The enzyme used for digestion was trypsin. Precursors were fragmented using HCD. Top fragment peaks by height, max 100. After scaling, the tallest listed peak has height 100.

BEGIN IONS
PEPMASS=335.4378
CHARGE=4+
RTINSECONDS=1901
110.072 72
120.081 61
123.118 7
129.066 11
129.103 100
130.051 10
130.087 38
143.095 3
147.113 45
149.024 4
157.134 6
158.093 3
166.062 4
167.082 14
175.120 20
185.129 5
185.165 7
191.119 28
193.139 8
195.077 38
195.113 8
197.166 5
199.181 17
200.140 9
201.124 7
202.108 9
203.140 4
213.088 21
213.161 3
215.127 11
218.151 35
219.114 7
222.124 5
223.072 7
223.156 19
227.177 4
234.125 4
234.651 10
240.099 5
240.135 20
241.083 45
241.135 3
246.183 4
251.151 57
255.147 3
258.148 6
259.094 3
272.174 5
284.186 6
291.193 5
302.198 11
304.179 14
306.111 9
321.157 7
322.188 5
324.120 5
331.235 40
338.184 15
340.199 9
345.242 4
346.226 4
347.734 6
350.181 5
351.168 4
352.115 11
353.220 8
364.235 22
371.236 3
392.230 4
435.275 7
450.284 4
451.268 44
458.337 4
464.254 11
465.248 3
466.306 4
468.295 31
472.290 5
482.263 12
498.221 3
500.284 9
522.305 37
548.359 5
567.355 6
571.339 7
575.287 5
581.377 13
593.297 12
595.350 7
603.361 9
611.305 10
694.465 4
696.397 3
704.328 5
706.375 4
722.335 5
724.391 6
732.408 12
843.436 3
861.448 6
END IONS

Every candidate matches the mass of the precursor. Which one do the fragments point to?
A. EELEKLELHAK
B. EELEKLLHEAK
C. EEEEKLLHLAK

(C)
Totals of matched b and y ions: 5 for A, 3 for B and 10 for C.

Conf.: very high
Ions assigned: 129.103 y1-H2O | 110.072 imm. H | 241.083 b2-H2O | 147.113 y1 | 451.268 y4-NH3 | 331.235 y3 | 130.087 y1-NH3 | 218.151 y2 | 468.295 y4 | 364.235 internal LLH | 581.377 y5 | 234.651 y4²⁺ | 200.140 y2-H2O | 201.124 y2-NH3 | 435.275 internal LHLA | 347.734 y6²⁺ | 322.188 internal HLA | 291.193 y5²⁺ | 450.284 y4-H2O | 694.465 y6 | 259.094 b2